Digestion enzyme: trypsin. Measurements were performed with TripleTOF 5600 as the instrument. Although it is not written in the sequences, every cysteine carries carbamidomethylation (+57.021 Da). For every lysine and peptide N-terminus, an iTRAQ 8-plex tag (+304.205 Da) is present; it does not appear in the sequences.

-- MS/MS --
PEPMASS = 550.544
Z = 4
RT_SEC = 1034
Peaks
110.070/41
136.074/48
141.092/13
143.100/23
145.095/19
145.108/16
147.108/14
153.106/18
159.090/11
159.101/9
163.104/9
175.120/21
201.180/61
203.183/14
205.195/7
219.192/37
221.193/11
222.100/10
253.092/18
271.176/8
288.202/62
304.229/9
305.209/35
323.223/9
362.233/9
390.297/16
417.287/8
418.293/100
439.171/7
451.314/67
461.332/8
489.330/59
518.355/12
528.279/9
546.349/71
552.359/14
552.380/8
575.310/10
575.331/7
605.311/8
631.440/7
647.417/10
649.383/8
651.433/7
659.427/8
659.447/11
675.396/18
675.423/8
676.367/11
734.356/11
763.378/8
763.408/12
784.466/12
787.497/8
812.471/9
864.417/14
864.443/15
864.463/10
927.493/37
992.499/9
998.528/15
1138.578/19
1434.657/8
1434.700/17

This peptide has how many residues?
Its length is 14 residues.

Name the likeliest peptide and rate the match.
LAWHDAGTYDVNTK
Probability: 99%
Lower-ranked matches: nothing close

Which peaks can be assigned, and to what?
110.070: imm. H | 136.074: imm. Y | 159.090: imm. W | 253.092: internal HD | 305.209: cleaved tag | 390.297: a1 | 418.293: b1 | 439.171: internal WHD | 451.314: y1 | 461.332: a2 | 489.330: b2 | 528.279: b7++ | 552.359: y2 | 647.417: a3 | 649.383: y3-NH3 | 675.396: b3 | 784.466: a4 | 812.471: b4 | 927.493: b5 | 998.528: b6 | 1138.578: b8-H2O | 1434.700: b10

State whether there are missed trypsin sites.
Count: 0.

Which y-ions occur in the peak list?
y1 and y2.

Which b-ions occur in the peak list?
b1, b2, b3, b4, b5, b6, b7 and b10.